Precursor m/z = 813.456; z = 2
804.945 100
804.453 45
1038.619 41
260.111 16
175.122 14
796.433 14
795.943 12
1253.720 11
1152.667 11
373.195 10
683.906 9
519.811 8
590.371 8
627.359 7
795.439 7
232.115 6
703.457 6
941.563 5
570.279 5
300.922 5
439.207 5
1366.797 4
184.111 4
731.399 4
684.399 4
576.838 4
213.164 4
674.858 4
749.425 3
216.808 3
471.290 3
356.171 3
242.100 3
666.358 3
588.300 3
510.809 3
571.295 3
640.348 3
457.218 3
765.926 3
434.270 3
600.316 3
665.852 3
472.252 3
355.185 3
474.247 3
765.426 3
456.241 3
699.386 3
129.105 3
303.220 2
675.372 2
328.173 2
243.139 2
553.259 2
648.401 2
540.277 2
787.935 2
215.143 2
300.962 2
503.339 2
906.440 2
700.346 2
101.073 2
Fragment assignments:
* 175.122 = y1 +R
* 303.220 = y2 +K
* 503.339 = y4 +SI
* 590.371 = y5 +S
* 703.457 = y6 +I
* 941.563 = y8 +HT
* 471.290 = y8^2+
* 1038.619 = y9 +P
* 519.811 = y9^2+
* 1152.667 = y10 +N
* 576.838 = y10^2+
* 1253.720 = y11 +T
* 627.359 = y11^2+
* 1366.797 = y12 +I
* 683.906 = y12^2+
* 749.425 = y13^2+ +M
* 260.111 = b2 +QM
* 373.195 = b3 +I
* 474.247 = b4 +T
* 588.300 = b5 +N
* 510.809 = y9-H2O^2+
* 242.100 = b2-H2O
* 355.185 = b3-H2O
* 356.171 = b3-NH3
* 456.241 = b4-H2O
* 457.218 = b4-NH3
* 570.279 = b5-H2O
* 906.440 = b8-NH3
* 101.073 = a1
* 232.115 = a2
* 804.453 = prec-H2O^2+
* 804.945 = prec-NH3^2+
* 215.143 = internal-IT
Peptide matches:
  QMITNPHTISSIKR | 99%
Mods: none | Chemical formula: C69H120N22O21S | Calculated mass: 1624.8719 Da | Backbone bonds with an ion: 11 of 13 | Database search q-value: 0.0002 | Protein match: Chaperone protein DnaK (dnaK, A0A1D2KP24) | Location: 56-69 | Organism: Brochothrix thermosphacta

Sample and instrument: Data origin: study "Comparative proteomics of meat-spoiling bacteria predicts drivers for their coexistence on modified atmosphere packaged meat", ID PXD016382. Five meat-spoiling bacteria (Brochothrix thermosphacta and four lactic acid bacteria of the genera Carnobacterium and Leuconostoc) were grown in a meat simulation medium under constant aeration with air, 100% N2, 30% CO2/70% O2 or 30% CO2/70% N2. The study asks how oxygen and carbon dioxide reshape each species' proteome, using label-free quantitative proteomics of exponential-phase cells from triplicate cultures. Conditions of this sample: material: bacterial cells; medium: meat simulation medium; time: exponential growth phase. Digestion protease: trypsin. Note that the data were acquired on Q Exactive HF-X with HCD fragmentation.